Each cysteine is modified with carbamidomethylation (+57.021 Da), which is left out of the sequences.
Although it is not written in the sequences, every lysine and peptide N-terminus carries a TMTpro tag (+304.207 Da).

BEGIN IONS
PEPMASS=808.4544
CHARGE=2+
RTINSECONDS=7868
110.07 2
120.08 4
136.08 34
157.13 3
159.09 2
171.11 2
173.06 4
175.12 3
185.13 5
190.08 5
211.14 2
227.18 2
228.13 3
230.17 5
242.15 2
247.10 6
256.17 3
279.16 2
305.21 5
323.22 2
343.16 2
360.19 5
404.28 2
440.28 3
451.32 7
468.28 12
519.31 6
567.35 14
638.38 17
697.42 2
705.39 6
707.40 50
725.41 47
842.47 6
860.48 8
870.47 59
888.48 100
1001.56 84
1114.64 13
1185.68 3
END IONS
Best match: YVASYLLAALGGN
ID confidence: confident, 99%
PTMs: only the fixed ones | Molecular formula: C69[13C]7H119N15[15N]2O21 | Calculated monoisotopic mass: 1614.8942 Da | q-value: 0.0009 | Residues whose order the peaks leave open: G12-N13
Marked peaks: imm(Y) at 136.08 | int. LA-CO at 157.13 | int. VA at 171.11 | y2-NH3 at 173.06 | int. LA at 185.13 | y2 at 190.08 | int. LL at 227.18 | int. LGG at 228.13 | int. ALG at 242.15 | y3 at 247.10 | int. LAA at 256.17 | intact tag at 305.21 | y4-NH3 at 343.16 | y4 at 360.19 | a1 at 440.28 | b1 at 468.28 | b2 at 567.35 | b3 at 638.38 | a4 at 697.42 | b4-H2O at 707.40 | b4 at 725.41 | a5 at 860.48 | b5-H2O at 870.47 | b5 at 888.48 | b6 at 1001.56 | b7 at 1114.64 | b8 at 1185.68

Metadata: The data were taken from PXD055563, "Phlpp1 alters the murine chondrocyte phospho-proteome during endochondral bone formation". The specimen is from Mus musculus. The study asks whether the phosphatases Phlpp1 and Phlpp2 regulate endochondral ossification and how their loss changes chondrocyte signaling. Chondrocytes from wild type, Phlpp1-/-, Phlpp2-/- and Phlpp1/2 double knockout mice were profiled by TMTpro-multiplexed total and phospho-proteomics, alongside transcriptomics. Experimental condition: material: chondrocytes; extract: total protein (unenriched); fraction: 06. Peptides were produced with trypsin as the protease. Spectra from Orbitrap Fusion Lumos.